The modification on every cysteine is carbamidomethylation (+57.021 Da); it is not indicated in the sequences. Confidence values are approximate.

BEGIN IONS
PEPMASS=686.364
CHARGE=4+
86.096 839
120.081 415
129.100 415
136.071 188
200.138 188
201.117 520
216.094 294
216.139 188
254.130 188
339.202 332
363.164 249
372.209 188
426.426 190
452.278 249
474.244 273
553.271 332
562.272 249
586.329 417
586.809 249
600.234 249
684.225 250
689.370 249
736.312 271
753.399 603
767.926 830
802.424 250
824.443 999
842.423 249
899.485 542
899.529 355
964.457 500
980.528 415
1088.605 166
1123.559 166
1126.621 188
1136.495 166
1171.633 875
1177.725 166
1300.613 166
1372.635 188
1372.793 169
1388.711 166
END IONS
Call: NTFQSGFLSILYSIGSKPLQIWDK (confidence 90%)
PTMs: none; Formula: C129H196N30O36; Theoretical neutral mass: 2741.4429 Da; Matched intensity: 54%; From protein: Cilia- and flagella-associated protein 20 (CFAP20, Q9Y6A4); Location: 4-27; Taxon: Homo sapiens; Observed mass: 2741.427 Da
Fragment matches:
| m/z | ion |
|---|---|
| 86.10 | imm(L/I) |
| 120.08 | imm(F) |
| 129.10 | y1-H2O |
| 216.09 | b2 |
| 339.20 | internal PLQ |
| 363.16 | b3 |
| 372.21 | y9^3 |
| 586.33 | y10^2 |
| 689.37 | y5 |
| 767.93 | y13^2 |
| 802.42 | y6 |
| 824.44 | y14^2 |
| 899.49 | y7 |
| 964.46 | b9-H2O |
| 1126.62 | y20^2 |
| 1171.63 | y10 |

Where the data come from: The sample was obtained from Homo sapiens. Digest: trypsin. Instrument used: TripleTOF 5600.